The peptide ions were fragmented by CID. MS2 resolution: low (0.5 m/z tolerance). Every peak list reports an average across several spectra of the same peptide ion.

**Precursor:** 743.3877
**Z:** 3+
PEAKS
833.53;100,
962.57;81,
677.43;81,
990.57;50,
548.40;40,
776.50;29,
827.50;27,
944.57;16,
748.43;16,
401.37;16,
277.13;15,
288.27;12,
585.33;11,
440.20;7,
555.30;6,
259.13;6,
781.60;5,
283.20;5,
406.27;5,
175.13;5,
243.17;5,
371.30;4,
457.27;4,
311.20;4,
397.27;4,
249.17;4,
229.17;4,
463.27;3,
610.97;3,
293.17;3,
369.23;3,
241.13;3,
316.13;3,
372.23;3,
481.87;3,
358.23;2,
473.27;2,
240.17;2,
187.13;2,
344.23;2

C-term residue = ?
Residue: arginine (R).

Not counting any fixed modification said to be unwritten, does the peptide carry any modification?
No, nothing to report.

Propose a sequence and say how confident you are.
1) LEKVDLEYFEEGVEFLLR	0.99

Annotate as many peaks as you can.
175.13: y1
243.17: b2
288.27: y2
293.17: b5^2
371.30: b3
401.37: y3
481.87: y8^2
548.40: y4
585.33: b5
610.97: y10-H2O^2
677.43: y5
776.50: y6
827.50: b7
833.53: y7
944.57: y8-H2O
962.57: y8
990.57: b8

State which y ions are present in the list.
y1, y2, y3, y4, y5, y6, y7 and y8.

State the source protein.
Bile acid-CoA:amino acid N-acyltransferase (Baat, Q63276), residues 203 to 220.

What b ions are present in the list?
b2, b3, b5, b7 and b8.